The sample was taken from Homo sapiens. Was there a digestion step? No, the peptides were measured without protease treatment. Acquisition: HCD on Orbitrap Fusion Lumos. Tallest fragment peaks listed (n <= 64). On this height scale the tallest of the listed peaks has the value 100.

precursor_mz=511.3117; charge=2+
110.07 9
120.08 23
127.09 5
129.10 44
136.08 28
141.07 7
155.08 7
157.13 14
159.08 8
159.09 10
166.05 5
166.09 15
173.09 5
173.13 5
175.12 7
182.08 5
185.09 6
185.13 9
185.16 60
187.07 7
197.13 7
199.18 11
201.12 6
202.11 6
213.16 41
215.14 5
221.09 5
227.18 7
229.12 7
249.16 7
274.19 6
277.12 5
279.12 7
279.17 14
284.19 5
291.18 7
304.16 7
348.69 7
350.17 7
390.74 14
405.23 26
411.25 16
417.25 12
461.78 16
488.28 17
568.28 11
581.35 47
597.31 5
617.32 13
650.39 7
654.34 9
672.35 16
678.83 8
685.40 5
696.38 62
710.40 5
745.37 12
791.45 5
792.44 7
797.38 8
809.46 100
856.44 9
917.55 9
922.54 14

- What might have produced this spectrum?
  - VLLDGIHRV - very high

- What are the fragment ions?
  274.19 (y_2) | 411.25 (y_3) | 581.35 (y_5) | 291.18 (y_5^2) | 696.38 (y_6) | 348.69 (y_6^2) | 809.46 (y_7) | 405.23 (y_7^2) | 922.54 (y_8) | 461.78 (y_8^2) | 213.16 (b_2) | 791.45 (y_7-18) | 792.44 (y_7-17) | 185.16 (a_2) | 199.18 (internal LL-28) | 201.12 (internal LD-28) | 227.18 (internal LL) | 229.12 (internal LD) | 110.07 (imm H)

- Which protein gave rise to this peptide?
  von Willebrand factor A domain-containing protein 8 (VWA8, A3KMH1), residues 511 to 519.

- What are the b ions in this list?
  b2.

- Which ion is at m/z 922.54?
  m/z 922.54 is labelled y_8, which refers to the last 8 residues (LLDGIHRV), charge 1+.